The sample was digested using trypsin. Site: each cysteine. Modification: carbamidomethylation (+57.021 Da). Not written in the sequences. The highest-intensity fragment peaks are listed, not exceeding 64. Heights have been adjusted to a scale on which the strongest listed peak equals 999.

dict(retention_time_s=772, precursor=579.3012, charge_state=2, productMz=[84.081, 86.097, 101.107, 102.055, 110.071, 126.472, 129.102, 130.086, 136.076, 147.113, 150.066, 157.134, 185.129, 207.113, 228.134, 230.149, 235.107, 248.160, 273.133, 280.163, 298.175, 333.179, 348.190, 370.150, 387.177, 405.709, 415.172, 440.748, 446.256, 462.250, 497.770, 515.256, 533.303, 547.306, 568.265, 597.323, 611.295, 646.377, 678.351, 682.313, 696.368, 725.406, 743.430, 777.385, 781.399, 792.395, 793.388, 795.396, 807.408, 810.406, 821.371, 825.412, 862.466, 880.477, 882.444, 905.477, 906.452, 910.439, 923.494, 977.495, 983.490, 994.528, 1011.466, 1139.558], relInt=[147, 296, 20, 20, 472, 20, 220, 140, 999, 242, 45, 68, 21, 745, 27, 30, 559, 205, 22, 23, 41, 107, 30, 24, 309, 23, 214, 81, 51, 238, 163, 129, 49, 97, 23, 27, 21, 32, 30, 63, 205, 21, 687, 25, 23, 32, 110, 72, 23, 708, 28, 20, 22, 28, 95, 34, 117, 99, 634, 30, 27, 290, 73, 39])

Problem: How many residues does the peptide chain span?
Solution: It has 9 residues.

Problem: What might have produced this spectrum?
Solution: {"YALNYRETK": "very high"}

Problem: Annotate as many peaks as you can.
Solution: 147.11: y1+ | 248.16: y2+ | 533.30: y4+ | 696.37: y5+ | 810.41: y6+ | 405.71: y6++ | 923.49: y7+ | 462.25: y7++ | 994.53: y8+ | 497.77: y8++ | 235.11: b2+ | 348.19: b3+ | 781.40: b6+ | 910.44: b7+ | 129.10: y1-H2O+ | 130.09: y1-NH3+ | 230.15: y2-H2O+ | 678.35: y5-H2O+ | 792.40: y6-H2O+ | 793.39: y6-NH3+ | 905.48: y7-H2O+ | 977.50: y8-NH3+ | 207.11: a2+ | 882.44: a7+ | 157.13: internal AL-CO | 185.13: internal AL | 228.13: internal LN | 84.08: Imm-K-NH3 | 86.10: Imm-L/I | 101.11: Imm-K | 102.06: Imm-E | 136.08: Imm-Y